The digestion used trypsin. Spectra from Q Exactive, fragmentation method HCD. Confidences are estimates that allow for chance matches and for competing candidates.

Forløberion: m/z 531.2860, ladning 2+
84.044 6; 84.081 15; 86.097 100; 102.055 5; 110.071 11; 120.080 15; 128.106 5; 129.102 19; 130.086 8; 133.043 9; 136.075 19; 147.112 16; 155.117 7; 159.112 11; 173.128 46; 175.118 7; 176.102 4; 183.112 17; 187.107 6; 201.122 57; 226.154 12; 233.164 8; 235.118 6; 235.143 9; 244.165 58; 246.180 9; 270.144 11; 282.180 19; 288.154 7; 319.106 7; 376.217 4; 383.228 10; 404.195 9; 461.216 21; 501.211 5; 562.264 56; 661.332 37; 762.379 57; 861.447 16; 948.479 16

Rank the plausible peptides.
LSVTVTGC(cam)PK [very strong, 99%]

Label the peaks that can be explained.
imm L/I at 86.10 | y2 at 244.17 | y7 at 762.38 | b2 at 201.12 | y5 at 562.26 | a2 at 173.13 | y6 at 661.33 | y4 at 461.22 | b3-H2O at 282.18 | y1-H2O at 129.10 | b2-H2O at 183.11 | y8 at 861.45 | y9 at 948.48 | y1 at 147.11 | imm K-NH3 at 84.08 | y2-H2O at 226.15 | internal SVT-H2O at 270.14 | internal SV-CO at 159.11 | b4-H2O at 383.23 | y3 at 404.20 | imm C(cam) at 133.04 | y1-NH3 at 130.09 | internal SVT at 288.15 | internal TGC(cam) at 319.11 | internal SV at 187.11

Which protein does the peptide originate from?
Titin (Ttn, A2ASS6), residues 3528 to 3537.

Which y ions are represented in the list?
y1, y2, y3, y4, y5, y6, y7, y8 and y9.

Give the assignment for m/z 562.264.
m/z 562.264 is assigned as y5, that is, the last 5 residues (TGCPK), charge 1+.